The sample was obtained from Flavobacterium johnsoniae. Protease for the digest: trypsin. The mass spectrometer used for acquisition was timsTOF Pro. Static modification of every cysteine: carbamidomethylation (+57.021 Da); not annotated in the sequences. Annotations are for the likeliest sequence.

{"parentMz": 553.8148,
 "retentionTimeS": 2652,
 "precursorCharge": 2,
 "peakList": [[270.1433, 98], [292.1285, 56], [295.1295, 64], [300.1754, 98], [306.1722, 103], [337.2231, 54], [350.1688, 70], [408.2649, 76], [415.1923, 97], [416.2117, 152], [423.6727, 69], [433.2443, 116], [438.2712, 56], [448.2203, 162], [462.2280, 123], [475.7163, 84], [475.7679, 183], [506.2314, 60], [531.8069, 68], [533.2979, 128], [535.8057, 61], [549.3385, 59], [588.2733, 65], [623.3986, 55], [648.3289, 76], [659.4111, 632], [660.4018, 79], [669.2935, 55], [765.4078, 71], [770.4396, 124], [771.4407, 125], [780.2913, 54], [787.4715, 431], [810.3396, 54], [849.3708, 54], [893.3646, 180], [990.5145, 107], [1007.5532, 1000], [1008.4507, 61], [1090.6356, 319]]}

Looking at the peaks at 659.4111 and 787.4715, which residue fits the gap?
Taking the difference yields 128.0604, in agreement with glutamine (Q), residue mass 128.0586.

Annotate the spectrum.
int YQ (292.1285), y4-NH3 (416.2117), y4 (433.2443), b4 (448.2203), y8++ (475.7679), y6 (659.4111), y7-NH3 (770.4396), y7 (787.4715), y9-NH3 (990.5145), y9 (1007.5532)

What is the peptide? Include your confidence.
  VGYQLLQTGK	high, 99%

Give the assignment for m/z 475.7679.
Ion y8++ is the peak at m/z 475.7679: the last 8 residues (YQLLQTGK), charge 2+.

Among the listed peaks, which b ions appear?
b4.